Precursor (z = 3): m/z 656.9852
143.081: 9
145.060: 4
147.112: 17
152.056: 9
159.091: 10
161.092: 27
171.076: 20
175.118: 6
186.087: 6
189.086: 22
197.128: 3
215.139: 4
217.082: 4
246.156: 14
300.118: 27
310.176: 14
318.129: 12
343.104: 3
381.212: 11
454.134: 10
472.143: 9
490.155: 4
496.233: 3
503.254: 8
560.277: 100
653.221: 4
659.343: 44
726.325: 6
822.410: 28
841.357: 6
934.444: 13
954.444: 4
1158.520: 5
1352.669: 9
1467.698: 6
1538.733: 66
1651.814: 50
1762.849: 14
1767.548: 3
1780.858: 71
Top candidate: TSEIADRIELDTEDAYK [secure, 99%]
Modifications: none | Chemical formula: C83H133N21O34 | Monoisotopic mass: 1967.9324 Da | Precursor error: +0.7 ppm | Bonds covered: 13 of 16 | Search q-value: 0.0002 | Taxon: Caenorhabditis elegans | Stretches of unproven order: R7-E9, T12-E13
Assignments: 147.112 -> y1 | 161.092 -> a2 | 171.076 -> b2-H2O | 189.086 -> b2 | 217.082 -> internal SE | 300.118 -> b3-H2O | 310.176 -> y2 | 318.129 -> b3 | 381.212 -> y3 | 496.233 -> y4 | 726.325 -> y6 | 841.357 -> y7 | 934.444 -> y16 2+ | 954.444 -> y8 | 1352.669 -> y11 | 1467.698 -> y12 | 1538.733 -> y13 | 1651.814 -> y14 | 1762.849 -> y15-H2O | 1780.858 -> y15

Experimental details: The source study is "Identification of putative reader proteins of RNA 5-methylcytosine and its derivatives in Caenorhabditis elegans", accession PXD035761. In terms of species, the sample is from Caenorhabditis elegans. Conditions of this sample: material: whole worm lysate, RNA bait pulldown; time: gravid adult; medium: NGM plates with E. coli HB101. Cleavage enzyme: trypsin. Note that the instrument was Q Exactive. The software merged each recognised isotope cluster into one peak at charge 1.